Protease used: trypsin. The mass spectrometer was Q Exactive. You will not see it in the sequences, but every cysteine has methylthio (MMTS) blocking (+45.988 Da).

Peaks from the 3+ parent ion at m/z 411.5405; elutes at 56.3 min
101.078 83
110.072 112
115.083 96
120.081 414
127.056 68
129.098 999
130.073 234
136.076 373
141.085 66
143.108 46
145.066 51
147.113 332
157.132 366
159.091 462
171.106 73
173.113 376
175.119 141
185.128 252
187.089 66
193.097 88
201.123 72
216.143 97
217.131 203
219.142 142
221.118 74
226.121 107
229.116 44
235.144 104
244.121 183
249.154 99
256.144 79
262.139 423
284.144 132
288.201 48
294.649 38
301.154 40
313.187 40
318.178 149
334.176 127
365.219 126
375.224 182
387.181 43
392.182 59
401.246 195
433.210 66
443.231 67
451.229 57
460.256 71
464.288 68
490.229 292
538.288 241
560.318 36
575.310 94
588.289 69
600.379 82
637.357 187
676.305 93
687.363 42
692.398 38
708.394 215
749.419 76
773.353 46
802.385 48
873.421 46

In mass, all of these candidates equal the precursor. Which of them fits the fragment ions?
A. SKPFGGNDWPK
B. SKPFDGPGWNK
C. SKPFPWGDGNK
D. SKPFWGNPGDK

Candidate C. b and y ions that find a matching peak: 5 for A, 6 for B, 9 for C and 6 for D.

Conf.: secure, 99%
Labelled peaks:
mz,ion
147.113,y1
318.178,y3
433.210,y4
490.229,y5
676.305,y6
773.353,y7
387.181,y7(2+)
313.187,b3
460.256,b4
301.154,y3-17
443.231,b4-17
120.081,imm F
159.091,imm W
Likely also present: LAVYIDK, charge 2, m/z 411.24; its peaks: b2 185.128, y2 262.139, y3 375.224, y4 538.288, y5 637.357, y6 708.394